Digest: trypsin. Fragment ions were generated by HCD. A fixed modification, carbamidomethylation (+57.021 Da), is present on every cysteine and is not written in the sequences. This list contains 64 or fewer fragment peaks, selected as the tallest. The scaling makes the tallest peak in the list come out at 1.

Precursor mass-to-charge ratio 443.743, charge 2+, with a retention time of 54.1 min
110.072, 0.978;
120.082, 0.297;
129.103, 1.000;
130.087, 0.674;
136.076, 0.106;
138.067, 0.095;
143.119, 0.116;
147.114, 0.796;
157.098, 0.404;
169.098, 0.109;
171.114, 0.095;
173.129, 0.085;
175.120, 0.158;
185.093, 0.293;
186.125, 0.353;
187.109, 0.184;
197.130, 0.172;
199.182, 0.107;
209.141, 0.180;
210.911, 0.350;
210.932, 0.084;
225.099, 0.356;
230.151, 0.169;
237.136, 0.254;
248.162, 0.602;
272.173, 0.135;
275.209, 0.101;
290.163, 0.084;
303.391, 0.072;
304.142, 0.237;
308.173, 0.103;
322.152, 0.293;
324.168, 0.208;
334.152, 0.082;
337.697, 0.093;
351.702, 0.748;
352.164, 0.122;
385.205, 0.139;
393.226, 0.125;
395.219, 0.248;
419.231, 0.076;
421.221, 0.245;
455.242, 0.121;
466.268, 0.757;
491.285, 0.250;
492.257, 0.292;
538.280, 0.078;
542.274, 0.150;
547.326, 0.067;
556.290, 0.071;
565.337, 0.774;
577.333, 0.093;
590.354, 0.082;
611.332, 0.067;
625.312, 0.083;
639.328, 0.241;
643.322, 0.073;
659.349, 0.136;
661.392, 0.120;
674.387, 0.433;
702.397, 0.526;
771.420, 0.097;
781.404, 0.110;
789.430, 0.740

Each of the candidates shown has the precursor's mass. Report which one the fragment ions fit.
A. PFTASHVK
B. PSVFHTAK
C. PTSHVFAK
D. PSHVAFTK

Answer: D
The b and y ion matches total 3 for A, 6 for B, 3 for C and 13 for D.

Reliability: 0.99
Assignments: [(147.114, "y1"), (248.162, "y2"), (466.268, "y4"), (565.337, "y5"), (702.397, "y6"), (351.702, "y6^2+"), (789.430, "y7"), (395.219, "y7^2+"), (185.093, "b2"), (322.152, "b3"), (421.221, "b4"), (492.257, "b5"), (639.328, "b6"), (129.103, "y1-H2O"), (130.087, "y1-NH3"), (230.151, "y2-H2O"), (547.326, "y5-H2O"), (771.420, "y7-H2O"), (304.142, "b3-H2O"), (157.098, "a2"), (393.226, "a4"), (611.332, "a6"), (143.119, "int VA-CO"), (171.114, "int VA"), (209.141, "int HV-CO"), (225.099, "int SH"), (237.136, "int HV"), (308.173, "int HVA"), (324.168, "int SHV"), (419.231, "int VAFT"), (455.242, "int HVAF"), (110.072, "imm. H"), (120.082, "imm. F")]